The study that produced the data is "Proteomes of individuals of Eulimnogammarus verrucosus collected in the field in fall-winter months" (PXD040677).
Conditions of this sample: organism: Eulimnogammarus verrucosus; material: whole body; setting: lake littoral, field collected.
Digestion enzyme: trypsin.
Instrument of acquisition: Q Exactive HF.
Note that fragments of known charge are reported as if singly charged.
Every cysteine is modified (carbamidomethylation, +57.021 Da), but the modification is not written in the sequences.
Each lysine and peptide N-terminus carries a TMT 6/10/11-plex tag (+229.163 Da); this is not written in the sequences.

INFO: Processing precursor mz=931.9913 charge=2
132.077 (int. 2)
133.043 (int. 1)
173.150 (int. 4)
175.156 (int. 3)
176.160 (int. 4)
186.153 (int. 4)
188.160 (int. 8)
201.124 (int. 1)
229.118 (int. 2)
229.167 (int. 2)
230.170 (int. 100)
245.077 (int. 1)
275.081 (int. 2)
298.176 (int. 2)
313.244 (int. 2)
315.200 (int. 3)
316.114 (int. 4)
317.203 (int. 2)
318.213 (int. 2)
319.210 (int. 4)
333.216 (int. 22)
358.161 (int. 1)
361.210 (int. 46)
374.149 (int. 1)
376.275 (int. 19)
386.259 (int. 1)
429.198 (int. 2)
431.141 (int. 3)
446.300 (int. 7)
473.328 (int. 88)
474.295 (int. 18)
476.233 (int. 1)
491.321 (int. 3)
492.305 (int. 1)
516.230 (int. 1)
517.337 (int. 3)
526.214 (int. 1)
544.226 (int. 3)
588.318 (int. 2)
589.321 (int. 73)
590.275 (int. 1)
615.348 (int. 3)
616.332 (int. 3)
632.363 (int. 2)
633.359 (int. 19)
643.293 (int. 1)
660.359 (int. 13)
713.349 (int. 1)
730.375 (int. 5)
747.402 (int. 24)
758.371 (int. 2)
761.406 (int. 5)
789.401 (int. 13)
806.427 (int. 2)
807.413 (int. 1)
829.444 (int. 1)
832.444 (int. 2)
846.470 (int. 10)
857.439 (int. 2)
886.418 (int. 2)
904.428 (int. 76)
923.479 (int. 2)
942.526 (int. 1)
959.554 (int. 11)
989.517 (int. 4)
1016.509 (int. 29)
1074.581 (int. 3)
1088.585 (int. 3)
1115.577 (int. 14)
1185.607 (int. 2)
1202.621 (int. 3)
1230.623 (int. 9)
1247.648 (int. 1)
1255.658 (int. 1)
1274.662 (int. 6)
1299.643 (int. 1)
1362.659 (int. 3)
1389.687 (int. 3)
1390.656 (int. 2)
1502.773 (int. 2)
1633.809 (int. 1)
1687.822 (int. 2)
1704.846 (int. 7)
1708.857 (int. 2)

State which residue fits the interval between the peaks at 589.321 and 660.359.
Taking the difference yields 71.038, in agreement with alanine (A), residue mass 71.037.

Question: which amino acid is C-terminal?
Lysine, i.e. K.

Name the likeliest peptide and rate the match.
* MLDAEDLVNCPK - 99%

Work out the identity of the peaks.
133.043 [imm C(cam)], 201.124 [internal LD-CO], 229.118 [internal LD], 230.170 [tag ion], 245.077 [internal ED], 275.081 [internal NC], 316.114 [internal DAE], 333.216 [a1], 358.161 [internal EDL], 361.210 [b1], 374.149 [internal VNC], 376.275 [y1], 429.198 [internal LDAE], 431.141 [internal DAED], 446.300 [a2], 473.328 [y2], 474.295 [b2], 589.321 [b3], 615.348 [y3-H2O], 616.332 [y3-NH3], 632.363 [a4], 633.359 [y3], 660.359 [b4], 730.375 [y4-NH3], 747.402 [y4], 761.406 [a5], 789.401 [b5], 829.444 [y5-NH3], 846.470 [y5], 886.418 [b6-H2O], 904.428 [b6], 923.479 [precursor-NH3^2], 942.526 [y6-NH3], 959.554 [y6], 1074.581 [y7], 1185.607 [y8-H2O], 1202.621 [a9], 1230.623 [b9], 1274.662 [y9], 1362.659 [a10], 1389.687 [y10], 1390.656 [b10], 1502.773 [y11]

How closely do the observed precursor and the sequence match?
Calc. m/z 931.9915, error -0.2 ppm.

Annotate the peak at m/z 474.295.
It is b2 at m/z 474.295: the first 2 residues (ML), charge 1+.

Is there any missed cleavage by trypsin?
No site was missed.